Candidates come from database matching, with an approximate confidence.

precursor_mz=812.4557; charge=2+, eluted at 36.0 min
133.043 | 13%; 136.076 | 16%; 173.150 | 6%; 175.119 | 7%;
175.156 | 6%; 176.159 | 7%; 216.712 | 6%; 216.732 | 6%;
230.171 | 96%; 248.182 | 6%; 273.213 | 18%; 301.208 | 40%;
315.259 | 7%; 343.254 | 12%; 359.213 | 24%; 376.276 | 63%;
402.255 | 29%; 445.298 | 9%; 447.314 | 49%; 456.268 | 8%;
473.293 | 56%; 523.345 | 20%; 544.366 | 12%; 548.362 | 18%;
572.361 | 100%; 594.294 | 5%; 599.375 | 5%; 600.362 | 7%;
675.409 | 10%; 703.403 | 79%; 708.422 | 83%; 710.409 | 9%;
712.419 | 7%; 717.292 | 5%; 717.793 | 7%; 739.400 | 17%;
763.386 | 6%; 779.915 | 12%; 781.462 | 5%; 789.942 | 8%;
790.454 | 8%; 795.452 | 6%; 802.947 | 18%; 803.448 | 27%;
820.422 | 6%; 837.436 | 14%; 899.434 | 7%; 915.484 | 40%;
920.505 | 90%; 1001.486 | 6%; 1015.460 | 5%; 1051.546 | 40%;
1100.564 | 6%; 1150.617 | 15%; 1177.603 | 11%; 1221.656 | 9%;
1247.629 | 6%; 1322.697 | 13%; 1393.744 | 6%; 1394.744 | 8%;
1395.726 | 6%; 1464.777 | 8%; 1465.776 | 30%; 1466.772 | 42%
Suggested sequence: (tmt)-ATAVMPDGQFK(tmt) selected as M+1
ID confidence: 90%
Mods: a TMT 6/10/11-plex tag on the N-terminus and a TMT 6/10/11-plex tag on K11
Cleavages seen: 8 of 10
Residues whose order the peaks leave open: P6-D7, G8-Q9
Interpreted peaks: 572.361 [b4], 230.171 [whole tag], 920.505 [y6], 708.422 [y4], 703.403 [b5], 376.276 [y1], 473.293 [b3], 301.208 [b1], 1051.546 [y7], 915.484 [b7], 402.255 [b2], 803.448 [precursor-18(2+) 13C], 523.345 [y2], 802.947 [precursor-18(2+)], 273.213 [a1], 1150.617 [y8], 1322.697 [y10], 544.366 [a4], 675.409 [a5], 1221.656 [y9], 445.298 [a3], 1100.564 [b9], 1247.629 [b10]
Probably co-isolated: (tmt)-EPPWC(cam)DGSNC(cam)YEC(cam)TAK(tmt), 3+, precursor 811.36. Ions: 447.314 [y2], 456.268 [b2], 548.362 [y3], 739.400 [b4], 837.436 [y5], 899.434 [b5]

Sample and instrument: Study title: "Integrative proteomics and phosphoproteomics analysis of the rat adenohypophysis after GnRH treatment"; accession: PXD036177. Derived from Rattus norvegicus. Conditions of this sample: material: adenohypophysis; multiplexed conditions: negative control and GnRH (gonadorelin) treated. Digestion enzyme: trypsin. Precursors were fragmented using HCD; instrument: Q Exactive HF.